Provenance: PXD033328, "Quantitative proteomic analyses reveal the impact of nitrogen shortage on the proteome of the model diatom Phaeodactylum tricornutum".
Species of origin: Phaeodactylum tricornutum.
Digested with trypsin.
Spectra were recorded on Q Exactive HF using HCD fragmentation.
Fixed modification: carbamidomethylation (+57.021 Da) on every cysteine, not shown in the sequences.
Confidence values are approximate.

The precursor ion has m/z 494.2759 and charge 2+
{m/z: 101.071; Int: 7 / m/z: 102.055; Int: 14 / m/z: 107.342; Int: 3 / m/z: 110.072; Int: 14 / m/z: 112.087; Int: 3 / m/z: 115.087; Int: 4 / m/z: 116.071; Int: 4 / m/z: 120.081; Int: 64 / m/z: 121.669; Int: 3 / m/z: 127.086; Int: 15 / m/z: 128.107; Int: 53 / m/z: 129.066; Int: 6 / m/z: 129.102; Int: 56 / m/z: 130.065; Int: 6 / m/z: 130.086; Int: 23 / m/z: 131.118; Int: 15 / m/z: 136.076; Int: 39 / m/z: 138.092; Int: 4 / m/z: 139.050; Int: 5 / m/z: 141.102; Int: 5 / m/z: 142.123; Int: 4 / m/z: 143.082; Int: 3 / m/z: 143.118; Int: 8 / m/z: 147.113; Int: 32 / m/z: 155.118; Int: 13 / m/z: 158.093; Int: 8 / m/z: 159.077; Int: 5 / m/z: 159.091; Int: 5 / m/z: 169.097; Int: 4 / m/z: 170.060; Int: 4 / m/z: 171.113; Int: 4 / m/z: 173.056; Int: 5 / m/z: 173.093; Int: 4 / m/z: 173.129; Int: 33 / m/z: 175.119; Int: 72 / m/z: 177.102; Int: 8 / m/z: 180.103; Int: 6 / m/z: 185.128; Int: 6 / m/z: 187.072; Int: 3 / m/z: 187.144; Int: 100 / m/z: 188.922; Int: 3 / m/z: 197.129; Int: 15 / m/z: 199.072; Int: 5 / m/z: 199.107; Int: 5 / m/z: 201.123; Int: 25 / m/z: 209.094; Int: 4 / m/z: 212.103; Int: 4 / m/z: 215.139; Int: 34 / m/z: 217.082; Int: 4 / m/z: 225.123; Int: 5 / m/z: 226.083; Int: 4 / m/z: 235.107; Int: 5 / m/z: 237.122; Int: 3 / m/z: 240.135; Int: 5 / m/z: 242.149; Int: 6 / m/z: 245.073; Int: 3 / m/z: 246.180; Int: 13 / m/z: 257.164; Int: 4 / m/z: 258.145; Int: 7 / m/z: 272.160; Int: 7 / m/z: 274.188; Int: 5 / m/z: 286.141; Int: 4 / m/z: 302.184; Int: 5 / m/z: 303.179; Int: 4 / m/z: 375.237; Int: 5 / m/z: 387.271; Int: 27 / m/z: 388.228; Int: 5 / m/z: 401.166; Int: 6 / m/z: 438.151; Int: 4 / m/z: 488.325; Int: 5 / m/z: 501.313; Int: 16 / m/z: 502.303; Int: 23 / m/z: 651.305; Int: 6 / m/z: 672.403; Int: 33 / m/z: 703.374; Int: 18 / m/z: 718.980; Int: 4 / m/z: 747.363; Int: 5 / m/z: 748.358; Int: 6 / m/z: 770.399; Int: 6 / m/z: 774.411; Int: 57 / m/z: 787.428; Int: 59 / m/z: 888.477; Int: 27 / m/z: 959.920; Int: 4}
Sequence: VTDGLDIVR, 99%
Modified residues: none
Formula: C42H74N12O15
Matched intensity: 29%
Cleavages seen: 7 of 8
Protein: Peptidyl-prolyl cis-trans isomerase (PHATRDRAFT_44585, B7FUK7)
Observed mass: 986.537 Da
Peak assignments: 175.119 y(1), 274.188 y(2), 387.271 y(3), 502.303 y(4), 672.403 y(6), 787.428 y(7), 888.477 y(8), 201.123 b(2), 158.093 y(1)-NH3, 257.164 y(2)-NH3, 770.399 y(7)-NH3, 173.129 a(2), 286.141 int(DGL), 401.166 int(DGLD), 112.087 R-NH3 immonium
Probable second peptide in the scan: TLASDLAAAR [z=2] - 215.139 b(2), 388.228 y(4), 501.313 y(5), 703.374 y(7), 774.411 y(8)